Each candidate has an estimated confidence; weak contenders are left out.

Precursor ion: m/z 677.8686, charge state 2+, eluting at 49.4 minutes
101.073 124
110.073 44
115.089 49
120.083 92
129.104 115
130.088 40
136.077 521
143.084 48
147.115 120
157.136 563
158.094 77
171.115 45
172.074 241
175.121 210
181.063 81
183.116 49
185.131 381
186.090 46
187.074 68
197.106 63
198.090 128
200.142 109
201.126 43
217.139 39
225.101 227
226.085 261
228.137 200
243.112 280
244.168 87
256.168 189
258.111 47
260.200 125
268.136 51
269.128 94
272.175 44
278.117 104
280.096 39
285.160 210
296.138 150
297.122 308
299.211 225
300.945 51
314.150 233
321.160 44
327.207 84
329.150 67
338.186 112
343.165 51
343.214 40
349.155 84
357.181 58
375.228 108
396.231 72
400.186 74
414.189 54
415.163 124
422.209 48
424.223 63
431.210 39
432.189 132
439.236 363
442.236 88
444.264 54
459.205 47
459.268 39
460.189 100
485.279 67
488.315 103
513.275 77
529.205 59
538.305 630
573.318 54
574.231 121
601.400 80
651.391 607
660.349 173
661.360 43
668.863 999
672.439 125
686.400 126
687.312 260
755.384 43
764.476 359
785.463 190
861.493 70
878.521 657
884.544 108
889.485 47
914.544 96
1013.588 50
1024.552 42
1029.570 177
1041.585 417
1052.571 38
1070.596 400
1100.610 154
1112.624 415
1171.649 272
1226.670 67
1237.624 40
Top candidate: QNAYNLIVTYR - 99%
Formula: C61H95N17O18; Calculated mass: 1353.7041 Da; Precursor error: +13.7 ppm; Explained intensity: 55%; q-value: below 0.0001; Residues whose order the peaks leave open: none
Interpreted peaks:
- precursor-H2O++, 668.863
- y7, 878.521
- y4, 538.305
- y5, 651.391
- immonium Y, 136.077
- y8, 1041.585
- y9, 1112.624
- y3, 439.236
- y6, 764.476
- b3-NH3, 297.122
- b2, 243.112
- b2-NH3, 226.085
- b6-NH3, 687.312
- b3, 314.150
- b2-H2O, 225.101
- y1, 175.121
- int NL, 228.137
- b3-H2O, 296.138
- a1, 101.073
- b5-NH3, 574.231
- y2, 338.186
- int NL-CO, 200.142
- int YN, 278.117
- b4-NH3, 460.189
- int NAY, 349.155
- y1-NH3, 158.094
- y7-NH3, 861.493
- y10, 1226.670
- int VT-H2O, 183.116
- y3-NH3, 422.209
- b4-H2O, 459.205
- int NA, 186.090
- y2-NH3, 321.160
- int VT, 201.126
- y8-NH3, 1024.552
Another precursor seems to contribute: NGIGEVVLETAPR/2 at m/z 677.88, with b2 172.074, y2 272.175, b3 285.160, y3 343.214, y4 444.264, y7 785.463, y10 1070.596

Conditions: Proteins were digested with trypsin. The spectra come from Q Exactive HF-X, and fragmentation was by HCD.